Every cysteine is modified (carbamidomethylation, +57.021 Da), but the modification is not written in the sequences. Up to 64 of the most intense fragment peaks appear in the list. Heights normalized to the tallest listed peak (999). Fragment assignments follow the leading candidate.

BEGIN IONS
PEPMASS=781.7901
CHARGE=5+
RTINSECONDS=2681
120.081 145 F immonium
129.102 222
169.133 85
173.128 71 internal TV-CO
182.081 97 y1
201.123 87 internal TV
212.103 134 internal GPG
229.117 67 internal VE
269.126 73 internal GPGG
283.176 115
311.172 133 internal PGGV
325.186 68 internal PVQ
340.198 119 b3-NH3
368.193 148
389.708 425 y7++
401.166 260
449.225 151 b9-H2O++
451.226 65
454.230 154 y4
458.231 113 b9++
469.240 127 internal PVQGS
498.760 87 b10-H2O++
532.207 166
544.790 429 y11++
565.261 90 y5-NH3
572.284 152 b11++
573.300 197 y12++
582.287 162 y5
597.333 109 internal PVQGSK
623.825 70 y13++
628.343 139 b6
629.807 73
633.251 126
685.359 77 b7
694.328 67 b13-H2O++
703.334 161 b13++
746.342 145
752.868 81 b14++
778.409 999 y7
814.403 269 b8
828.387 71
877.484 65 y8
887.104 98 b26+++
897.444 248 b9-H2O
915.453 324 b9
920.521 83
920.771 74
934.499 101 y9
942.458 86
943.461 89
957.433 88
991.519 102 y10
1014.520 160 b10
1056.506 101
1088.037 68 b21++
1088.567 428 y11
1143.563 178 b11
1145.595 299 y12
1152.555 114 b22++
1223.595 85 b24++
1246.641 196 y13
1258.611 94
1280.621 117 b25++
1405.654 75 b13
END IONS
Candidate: LRSVGDGETVEFDVVEGEKGAEAANVTGPGGVPVQGSKY
Probability correct: 0.99
Modifications: none
Elemental formula: C168H266N46O61
Theoretical neutral mass: 3903.9127 Da
Mass error: +0.4 ppm
Bonds covered: 22 of 38
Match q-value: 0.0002
Neutral mass: 3903.914 Da

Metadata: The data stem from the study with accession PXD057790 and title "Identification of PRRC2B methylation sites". Origin (species): Homo sapiens. Sample details: strain: HEK 293T; extract: chymotrypsin digest. Cleavage enzyme: chymotrypsin. Acquired on Q Exactive with HCD.